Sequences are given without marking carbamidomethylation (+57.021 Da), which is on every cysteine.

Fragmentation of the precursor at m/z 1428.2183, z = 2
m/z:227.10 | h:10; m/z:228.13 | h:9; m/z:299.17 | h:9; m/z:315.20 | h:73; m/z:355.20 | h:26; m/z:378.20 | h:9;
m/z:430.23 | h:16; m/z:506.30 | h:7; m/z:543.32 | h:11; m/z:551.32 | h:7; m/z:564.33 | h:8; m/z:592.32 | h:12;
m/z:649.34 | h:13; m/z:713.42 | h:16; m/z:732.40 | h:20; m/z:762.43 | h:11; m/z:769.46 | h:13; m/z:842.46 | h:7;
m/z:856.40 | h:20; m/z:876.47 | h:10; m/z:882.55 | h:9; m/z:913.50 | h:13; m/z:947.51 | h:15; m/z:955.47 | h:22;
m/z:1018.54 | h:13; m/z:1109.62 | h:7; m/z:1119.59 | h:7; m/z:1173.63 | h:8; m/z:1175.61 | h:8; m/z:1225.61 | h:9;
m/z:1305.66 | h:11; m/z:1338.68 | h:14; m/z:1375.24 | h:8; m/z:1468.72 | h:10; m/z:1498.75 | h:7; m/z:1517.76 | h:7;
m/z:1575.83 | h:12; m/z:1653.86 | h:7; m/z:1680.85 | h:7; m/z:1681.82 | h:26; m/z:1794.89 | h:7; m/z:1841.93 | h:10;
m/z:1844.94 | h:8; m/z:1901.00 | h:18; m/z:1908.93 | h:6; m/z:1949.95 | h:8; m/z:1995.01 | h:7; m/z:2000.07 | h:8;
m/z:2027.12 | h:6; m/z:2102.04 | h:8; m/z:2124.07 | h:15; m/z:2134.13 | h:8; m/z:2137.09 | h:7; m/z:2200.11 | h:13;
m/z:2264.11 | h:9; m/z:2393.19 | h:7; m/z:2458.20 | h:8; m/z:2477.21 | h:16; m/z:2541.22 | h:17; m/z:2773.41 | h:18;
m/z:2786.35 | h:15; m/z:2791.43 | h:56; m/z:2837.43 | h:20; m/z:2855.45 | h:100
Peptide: NLAVGHGLNAATGEYVDM[+15.9949]IAEGIIDPAK [99%]
Calculated mass: 2854.4171 Da; Precursor mass error: +1.7 ppm; Explained intensity: 35%; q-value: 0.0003; Taxon: Streptomyces rimosus
Assignments:
y3	315.20
y4	430.23
y5	543.32
y7	713.42
y8	842.46
y9	913.50
y11	1173.63
y18	1908.93
y22	2264.11
y24	2458.20
b2	228.13
b3	299.17
b6	592.32
b8	762.43
b9	876.47
b10	947.51
b11	1018.54
b12	1119.59
b14	1305.66
b15	1468.72
b25	2541.22
y11-CH4SO	1109.62
y18-CH4SO	1844.94
y22-CH4SO	2200.11
a6	564.33

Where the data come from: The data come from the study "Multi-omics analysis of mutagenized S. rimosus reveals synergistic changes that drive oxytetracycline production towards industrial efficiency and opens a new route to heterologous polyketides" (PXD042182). Origin (species): Streptomyces rimosus subsp. rimosus. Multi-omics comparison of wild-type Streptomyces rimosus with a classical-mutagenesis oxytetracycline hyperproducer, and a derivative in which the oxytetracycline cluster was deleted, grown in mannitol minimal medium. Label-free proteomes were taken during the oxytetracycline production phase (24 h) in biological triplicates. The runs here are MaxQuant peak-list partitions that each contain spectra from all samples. The sample: material: cells. Protease for the digest: trypsin. Source instrument: Q Exactive HF. Charge deconvolution was applied to those fragments whose charge was readable.